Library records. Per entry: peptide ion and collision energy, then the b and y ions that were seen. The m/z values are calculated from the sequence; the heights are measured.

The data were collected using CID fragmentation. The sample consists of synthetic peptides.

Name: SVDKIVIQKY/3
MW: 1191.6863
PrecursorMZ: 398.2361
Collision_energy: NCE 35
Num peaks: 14
182.081 1 y1
187.108 7 b2
276.163 4 y4^2+
321.695 4 b6^2+
325.697 2 y5^2+
378.237 2 b7^2+
438.235 5 y3
446.287 2 y7^2+
503.800 100 y8^2+
543.314 4 b5
551.319 9 y4
553.334 2 y9^2+
642.382 4 b6
650.387 1 y5

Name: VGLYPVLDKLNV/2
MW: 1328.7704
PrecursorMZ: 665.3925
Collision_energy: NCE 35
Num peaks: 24
232.129 1 y2
270.181 11 b3
345.213 1 y3
433.245 17 b4
449.274 9 y8^2+
473.308 5 y4
493.289 2 b9^2+
530.297 6 b5
530.805 19 y9^2+
549.832 7 b10^2+
587.348 6 y10^2+
588.335 16 y5
606.853 57 b11^2+
615.858 17 y11^2+
629.366 16 b6
701.419 6 y6
742.450 8 b7
800.488 4 y7
857.477 6 b8
897.540 100 y8
985.572 3 b9
1060.604 7 y9
1098.656 12 b10
1212.699 2 b11

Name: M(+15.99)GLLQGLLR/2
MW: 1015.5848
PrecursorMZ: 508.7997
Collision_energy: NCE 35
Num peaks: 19
175.119 7 y1
205.064 16 b2
288.203 24 y2
293.687 2 y5^2+
318.148 63 b3
350.229 2 y6^2+
401.287 5 y3
406.771 3 y7^2+
431.232 22 b4
435.282 2 y8^2+
458.309 58 y4
559.291 18 b5
586.367 66 y5
616.312 3 b6
699.451 100 y6
729.396 12 b7
812.535 9 y7
842.480 12 b8
869.557 6 y8

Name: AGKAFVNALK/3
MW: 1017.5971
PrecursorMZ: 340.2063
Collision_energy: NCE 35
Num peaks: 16
129.066 7 b2
147.113 6 y1
223.142 15 y4^2+
238.137 3 b5^2+
260.197 12 y2
272.676 10 y5^2+
287.671 31 b6^2+
328.198 1 b4
331.234 43 y3
380.211 4 b8^2+
436.753 1 b9^2+
445.277 100 y4
474.287 53 y9^2+
475.266 22 b5
544.345 4 y5
574.335 12 b6

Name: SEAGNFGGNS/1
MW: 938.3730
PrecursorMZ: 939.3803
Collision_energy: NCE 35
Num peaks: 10
459.183 11 b5
481.204 31 y5
595.247 10 y6
606.252 53 b6
652.269 37 y7
663.273 10 b7
720.295 9 b8
723.306 100 y8
834.338 61 b9
852.348 2 y9

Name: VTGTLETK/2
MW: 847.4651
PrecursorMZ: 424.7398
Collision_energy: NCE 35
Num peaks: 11
201.123 30 b2
248.160 10 y2
359.193 3 b4
375.206 3 y7^2+
377.203 4 y3
472.277 1 b5
490.287 4 y4
591.335 3 y5
601.319 3 b6
648.356 100 y6
749.404 21 y7

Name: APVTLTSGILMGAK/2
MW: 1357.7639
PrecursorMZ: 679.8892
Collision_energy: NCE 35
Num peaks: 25
268.166 8 b3
275.171 8 y3
369.213 7 b4
406.212 12 y4
482.297 18 b5
495.786 1 y10^2+
519.296 14 y5
546.310 2 y11^2+
583.345 10 b6
595.844 6 y12^2+
632.380 7 y6
644.371 15 y13^2+
670.377 52 b7
689.401 32 y7
727.398 2 b8
776.433 41 y8
840.483 7 b9
877.481 100 y9
953.567 8 b10
990.565 29 y10
1084.607 7 b11
1091.613 50 y11
1141.629 3 b12
1190.681 13 y12
1212.666 6 b13

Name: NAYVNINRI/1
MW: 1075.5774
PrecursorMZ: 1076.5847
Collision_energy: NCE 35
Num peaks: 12
349.151 20 b3
402.246 18 y3
448.219 14 b4
515.330 8 y4
562.262 22 b5
629.373 10 y5
675.346 33 b6
728.441 12 y6
789.389 5 b7
891.505 11 y7
945.490 100 b8
962.542 12 y8

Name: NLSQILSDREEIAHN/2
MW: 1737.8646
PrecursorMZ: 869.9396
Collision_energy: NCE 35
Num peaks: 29
270.120 7 y2
341.157 13 y3
443.225 2 b4
454.241 8 y4
535.747 1 y9^2+
556.309 10 b5
578.801 2 b10^2+
583.283 5 y5
592.289 1 y10^2+
643.323 4 b11^2+
648.831 2 y11^2+
669.393 6 b6
699.865 4 b12^2+
712.326 6 y6
735.383 4 b13^2+
756.425 28 b7
803.913 100 b14^2+
812.918 46 y14^2+
983.454 8 y8
1027.553 5 b9
1070.486 23 y9
1156.596 10 b10
1183.570 23 y10
1285.638 28 b11
1296.654 10 y11
1398.722 51 b12
1424.713 3 y12
1469.759 87 b13
1511.745 3 y13

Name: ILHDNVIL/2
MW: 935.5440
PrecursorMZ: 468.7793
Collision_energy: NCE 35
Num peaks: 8
227.175 1 b2
245.186 17 y2
346.690 11 b6^2+
364.234 2 b3
403.232 100 b7^2+
593.304 1 b5
692.373 92 b6
805.457 89 b7

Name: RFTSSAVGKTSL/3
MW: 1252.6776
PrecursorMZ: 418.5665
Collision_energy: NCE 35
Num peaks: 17
132.102 2 y1
302.687 34 y6^2+
304.177 2 b2
320.182 2 y3
325.666 17 b6^2+
338.205 9 y7^2+
375.201 74 b7^2+
381.721 4 y8^2+
403.711 15 b8^2+
448.277 4 y4
492.257 2 b4
505.298 100 y5
518.283 1 b10^2+
561.799 14 b11^2+
579.289 7 b5
604.366 21 y6
650.326 44 b6

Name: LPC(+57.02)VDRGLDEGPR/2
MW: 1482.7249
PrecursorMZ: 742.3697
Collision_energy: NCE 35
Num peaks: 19
272.172 1 y2
329.193 26 y3
371.175 2 b3
450.238 13 y8^2+
458.236 65 y4
470.243 1 b4
513.755 1 b9^2+
557.286 2 y10^2+
573.263 2 y5
585.270 10 b5
637.301 7 y11^2+
655.314 3 b12^2+
686.347 5 y6
899.469 9 y8
911.477 2 b8
1026.504 100 b9
1155.546 20 b10
1212.568 2 b11
1309.620 2 b12

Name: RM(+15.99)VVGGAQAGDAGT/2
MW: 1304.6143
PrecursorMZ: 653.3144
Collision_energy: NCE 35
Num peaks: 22
403.212 11 b3
408.213 3 b8^2+
420.173 6 y5
443.732 8 b9^2+
491.210 17 y6
502.281 39 b4
529.756 50 b11^2+
559.302 8 b5
565.275 100 b12^2+
593.785 81 b13^2+
616.324 8 b6
619.268 17 y7
687.361 22 b7
690.305 3 y8
747.327 3 y9
804.348 31 y10
815.419 42 b8
886.456 36 b9
903.417 11 y11
943.478 11 b10
1058.505 25 b11
1129.542 8 b12